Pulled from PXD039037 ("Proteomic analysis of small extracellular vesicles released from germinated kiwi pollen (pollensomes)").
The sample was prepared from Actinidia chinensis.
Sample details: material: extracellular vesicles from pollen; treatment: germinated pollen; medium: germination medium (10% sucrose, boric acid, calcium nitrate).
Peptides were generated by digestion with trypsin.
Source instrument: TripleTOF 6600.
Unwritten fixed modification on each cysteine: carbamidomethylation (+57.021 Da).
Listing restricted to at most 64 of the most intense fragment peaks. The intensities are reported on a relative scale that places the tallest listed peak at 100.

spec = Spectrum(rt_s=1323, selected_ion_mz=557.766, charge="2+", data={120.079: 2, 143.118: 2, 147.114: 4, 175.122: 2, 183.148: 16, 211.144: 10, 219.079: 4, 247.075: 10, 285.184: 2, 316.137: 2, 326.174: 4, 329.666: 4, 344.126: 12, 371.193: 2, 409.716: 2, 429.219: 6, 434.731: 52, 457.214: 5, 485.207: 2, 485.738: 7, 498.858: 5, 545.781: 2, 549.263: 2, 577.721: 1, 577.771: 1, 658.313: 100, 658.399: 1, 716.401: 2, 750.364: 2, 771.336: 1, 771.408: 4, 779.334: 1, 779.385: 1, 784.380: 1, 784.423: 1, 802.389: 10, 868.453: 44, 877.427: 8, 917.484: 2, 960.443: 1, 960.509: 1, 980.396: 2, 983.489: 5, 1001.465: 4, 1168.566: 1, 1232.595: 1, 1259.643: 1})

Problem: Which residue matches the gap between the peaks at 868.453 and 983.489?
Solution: Measured gap 115.036 versus residue mass 115.027: a match to aspartate (D).

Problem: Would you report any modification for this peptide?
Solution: No, nothing to report.

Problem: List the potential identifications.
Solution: MDPLPEQER
Confidence: confident
Also possible: none close

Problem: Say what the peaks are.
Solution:
175.12: y1
183.15: internal PL-28
211.14: internal PL
219.08: a2
247.08: b2
316.14: a3
326.17: internal DPL
329.67: y5^2+
344.13: b3
429.22: a4
434.73: y7^2+
457.21: b4
658.31: y5
771.41: y6
868.45: y7
983.49: y8

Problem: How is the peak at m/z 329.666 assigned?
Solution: The ion y5^2+ accounts for m/z 329.666: the last 5 residues (PEQER), charge 2+.